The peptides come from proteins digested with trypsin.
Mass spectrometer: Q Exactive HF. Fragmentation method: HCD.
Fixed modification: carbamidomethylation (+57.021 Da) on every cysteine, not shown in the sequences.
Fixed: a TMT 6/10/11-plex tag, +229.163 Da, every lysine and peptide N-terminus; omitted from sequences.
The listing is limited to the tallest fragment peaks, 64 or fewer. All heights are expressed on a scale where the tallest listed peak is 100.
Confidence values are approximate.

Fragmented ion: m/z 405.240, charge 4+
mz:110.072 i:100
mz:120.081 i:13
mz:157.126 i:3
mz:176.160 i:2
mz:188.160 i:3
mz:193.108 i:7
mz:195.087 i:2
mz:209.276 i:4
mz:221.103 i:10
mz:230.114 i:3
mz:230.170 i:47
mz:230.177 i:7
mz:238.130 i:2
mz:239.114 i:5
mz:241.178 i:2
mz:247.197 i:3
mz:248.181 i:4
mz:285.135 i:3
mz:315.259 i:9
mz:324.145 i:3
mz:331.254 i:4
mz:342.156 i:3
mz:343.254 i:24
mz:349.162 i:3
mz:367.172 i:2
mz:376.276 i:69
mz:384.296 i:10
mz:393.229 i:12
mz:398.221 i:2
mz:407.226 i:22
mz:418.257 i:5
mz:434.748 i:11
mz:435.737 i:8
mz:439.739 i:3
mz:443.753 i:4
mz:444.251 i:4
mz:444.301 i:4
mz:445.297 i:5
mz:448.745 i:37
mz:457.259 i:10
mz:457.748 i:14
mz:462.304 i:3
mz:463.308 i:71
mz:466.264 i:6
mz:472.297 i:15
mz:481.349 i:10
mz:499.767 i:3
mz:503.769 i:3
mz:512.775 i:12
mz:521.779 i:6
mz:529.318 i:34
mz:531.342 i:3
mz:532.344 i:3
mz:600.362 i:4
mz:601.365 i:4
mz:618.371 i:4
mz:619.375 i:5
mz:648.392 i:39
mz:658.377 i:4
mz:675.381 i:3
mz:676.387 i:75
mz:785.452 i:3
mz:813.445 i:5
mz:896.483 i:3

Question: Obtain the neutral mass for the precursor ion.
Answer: Subtract 1.00728 from the m/z and multiply the result by 4: 1616.931 Da.

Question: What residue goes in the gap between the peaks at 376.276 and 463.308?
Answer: The residue mass of serine (S) is 87.032, which matches the gap of 87.032.

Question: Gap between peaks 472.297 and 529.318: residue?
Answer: The distance between the peaks is 57.021, which fits the residue mass of glycine (G), 57.021.

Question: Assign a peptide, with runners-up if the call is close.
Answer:
1) LEGFHTQISK [99%]

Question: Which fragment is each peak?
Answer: imm(H) (110.072); imm(F) (120.081); HT-18 internal (221.103); TQ internal (230.114); whole tag (230.170); HT internal (239.114); FH internal (285.135); a1 (315.259); GFH internal (342.156); b1 (343.254); HTQ-18 internal (349.162); HTQ internal (367.172); y1 (376.276); b5-18(2+) (398.221); b5(2+) (407.226); a2 (444.301); y2-18 (445.297); b6-18(2+) (448.745); b6(2+) (457.748); y2 (463.308); b2 (472.297); b7-18(2+) (512.775); b7(2+) (521.779); b3 (529.318); a4 (648.392); b4-18 (658.377); b4 (676.387); a5 (785.452); b5 (813.445); b6-18 (896.483)

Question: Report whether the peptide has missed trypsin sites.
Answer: No missed cleavages.

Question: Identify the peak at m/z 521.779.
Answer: The ion observed at m/z 521.779 is b7(2+). It represents the first 7 residues (LEGFHTQ), charge 2+.

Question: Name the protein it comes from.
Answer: Proteasome activator complex subunit 1 (PSME1, Q06323), residues 167 to 176.

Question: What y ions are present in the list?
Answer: y1 and y2.